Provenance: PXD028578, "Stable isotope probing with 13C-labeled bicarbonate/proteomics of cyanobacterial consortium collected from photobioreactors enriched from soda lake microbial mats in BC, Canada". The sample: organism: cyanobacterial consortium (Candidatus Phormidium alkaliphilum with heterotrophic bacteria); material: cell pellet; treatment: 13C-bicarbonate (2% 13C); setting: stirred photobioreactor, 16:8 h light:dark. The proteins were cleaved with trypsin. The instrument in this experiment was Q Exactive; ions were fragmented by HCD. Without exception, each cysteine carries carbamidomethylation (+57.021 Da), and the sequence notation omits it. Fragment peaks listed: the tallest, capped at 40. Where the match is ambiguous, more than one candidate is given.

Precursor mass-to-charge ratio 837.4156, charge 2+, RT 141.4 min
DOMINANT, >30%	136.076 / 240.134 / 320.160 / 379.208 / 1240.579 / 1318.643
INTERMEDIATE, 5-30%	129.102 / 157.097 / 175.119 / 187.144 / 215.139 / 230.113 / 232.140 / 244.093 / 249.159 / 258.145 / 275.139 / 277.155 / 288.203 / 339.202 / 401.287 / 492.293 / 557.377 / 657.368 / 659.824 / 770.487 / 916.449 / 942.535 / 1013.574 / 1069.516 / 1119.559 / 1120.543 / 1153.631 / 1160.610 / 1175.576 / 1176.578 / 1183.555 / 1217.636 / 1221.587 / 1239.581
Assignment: GVNVPSGFATTAYAYR
P(correct): 90%
Elemental formula: C76H112N20O23; Matched intensity: 36%; Bonds covered: 4 of 15; Neutral mass: 1672.817 Da; Order not fixed by the main ion series: G1-V2, N3-S6, G7-F8, A9-Y15
What each peak is:
- imm. Y, 136.076
- b14-H2O, 1318.643
- FAT internal, 320.160
- y1, 175.119
- a2, 129.102
- y10, 1120.543
- b2, 157.097
- y8, 916.449
Probable second peptide in the scan: TLDQGM[Oxidation]AGDNVGVLLR (2+, m/z 837.93): b2 215.139, y2 288.203, y3 401.287, y5 557.377, y7 770.487, y9 942.535, y10 1013.574, y11 1160.610, y12 1217.636